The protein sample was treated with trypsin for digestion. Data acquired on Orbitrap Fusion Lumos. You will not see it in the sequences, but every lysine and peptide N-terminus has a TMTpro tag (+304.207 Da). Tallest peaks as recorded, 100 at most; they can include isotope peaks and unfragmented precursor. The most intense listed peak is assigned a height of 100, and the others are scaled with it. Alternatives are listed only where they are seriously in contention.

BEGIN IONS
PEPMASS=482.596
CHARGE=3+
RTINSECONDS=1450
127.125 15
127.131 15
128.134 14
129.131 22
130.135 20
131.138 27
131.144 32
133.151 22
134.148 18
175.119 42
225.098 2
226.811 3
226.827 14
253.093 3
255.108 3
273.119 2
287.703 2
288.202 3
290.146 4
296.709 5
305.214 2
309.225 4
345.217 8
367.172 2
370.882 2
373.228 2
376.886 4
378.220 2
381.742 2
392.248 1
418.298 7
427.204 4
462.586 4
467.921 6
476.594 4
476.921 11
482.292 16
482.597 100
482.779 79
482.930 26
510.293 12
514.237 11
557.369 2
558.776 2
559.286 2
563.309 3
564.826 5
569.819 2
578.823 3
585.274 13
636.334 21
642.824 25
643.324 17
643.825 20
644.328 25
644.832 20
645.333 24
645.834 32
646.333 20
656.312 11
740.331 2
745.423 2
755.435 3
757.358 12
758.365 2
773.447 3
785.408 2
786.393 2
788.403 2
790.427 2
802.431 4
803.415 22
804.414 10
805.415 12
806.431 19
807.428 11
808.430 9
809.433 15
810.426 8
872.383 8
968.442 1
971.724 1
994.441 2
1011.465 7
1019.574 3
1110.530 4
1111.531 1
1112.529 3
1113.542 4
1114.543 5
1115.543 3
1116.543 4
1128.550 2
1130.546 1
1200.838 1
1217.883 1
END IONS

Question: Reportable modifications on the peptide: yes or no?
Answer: No modifications to list.

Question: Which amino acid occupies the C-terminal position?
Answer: Arginine, i.e. R.

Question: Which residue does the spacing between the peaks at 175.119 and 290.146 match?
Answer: gap=115.027; residue=aspartate (D); residue mass=115.027

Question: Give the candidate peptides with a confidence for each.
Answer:
#1 IRDTAASHDR - near certain

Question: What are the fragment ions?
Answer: 175.119 -> y1; 290.146 -> y2; 427.204 -> y3; 514.237 -> y4; 585.274 -> y5; 656.312 -> y6; 757.358 -> y7; 872.383 -> y8; 418.298 -> b1; 287.703 -> b2++; 345.217 -> b3++; 1019.574 -> b7; 510.293 -> b7++; 578.823 -> b8++; 636.334 -> b9++; 273.119 -> y2-NH3; 740.331 -> y7-NH3; 1011.465 -> y9-NH3; 557.369 -> b2-NH3; 773.447 -> b4-NH3; 569.819 -> b8-H2O++; 476.594 -> parent-H2O+++; 476.921 -> parent-NH3+++; 482.597 -> parent+++; 225.098 -> int(SH); 253.093 -> int(HD); 367.172 -> int(AASH); 305.214 -> whole tag; 127.125 -> tag reporter; 127.131 -> tag reporter; 128.134 -> tag reporter; 129.131 -> tag reporter; 130.135 -> tag reporter; 131.138 -> tag reporter; 131.144 -> tag reporter; 133.151 -> tag reporter; 134.148 -> tag reporter; 482.930 -> parent+++ isotope; 758.365 -> y7 isotope

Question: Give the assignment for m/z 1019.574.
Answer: m/z 1019.574 is b7: the first 7 residues (IRDTAAS), charge 1+.